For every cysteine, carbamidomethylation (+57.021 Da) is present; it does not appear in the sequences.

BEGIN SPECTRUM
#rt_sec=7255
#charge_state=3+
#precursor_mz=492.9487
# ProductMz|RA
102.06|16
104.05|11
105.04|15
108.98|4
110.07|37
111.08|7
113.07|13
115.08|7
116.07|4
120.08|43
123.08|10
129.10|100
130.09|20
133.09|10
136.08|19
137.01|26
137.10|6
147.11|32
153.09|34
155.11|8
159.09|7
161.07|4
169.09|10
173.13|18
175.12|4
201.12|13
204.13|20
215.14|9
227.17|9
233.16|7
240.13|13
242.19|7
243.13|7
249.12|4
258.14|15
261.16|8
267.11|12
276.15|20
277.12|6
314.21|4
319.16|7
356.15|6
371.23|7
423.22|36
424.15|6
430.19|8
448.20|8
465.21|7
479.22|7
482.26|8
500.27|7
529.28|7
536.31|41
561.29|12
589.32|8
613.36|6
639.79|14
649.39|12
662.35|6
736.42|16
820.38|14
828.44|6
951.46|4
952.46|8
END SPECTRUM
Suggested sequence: IKELEQSLLFEK
Assignment confidence: 0.98
Modifications: none | Share of listed intensity explained: 43% | Neutral mass: 1475.824 Da
Peaks accounted for:
102.06,imm E
120.08,imm F
129.10,y1-18
130.09,y1-17
147.11,y1
242.19,b2
258.14,y2-18
276.15,y2
314.21,internal-SLL
371.23,b3
423.22,y3
500.27,internal-KELE
536.31,y4
649.39,y5
736.42,y6

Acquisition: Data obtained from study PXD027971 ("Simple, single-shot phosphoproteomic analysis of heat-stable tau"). The study covers Macaca mulatta and Rattus norvegicus. Recorded for this sample: material: dorsolateral prefrontal cortex; time: 25.3 years of age; age group: aged; extract: heat-stable fraction, total lysate (unenriched). Cleaved with trypsin. Analysis was carried out on Q Exactive.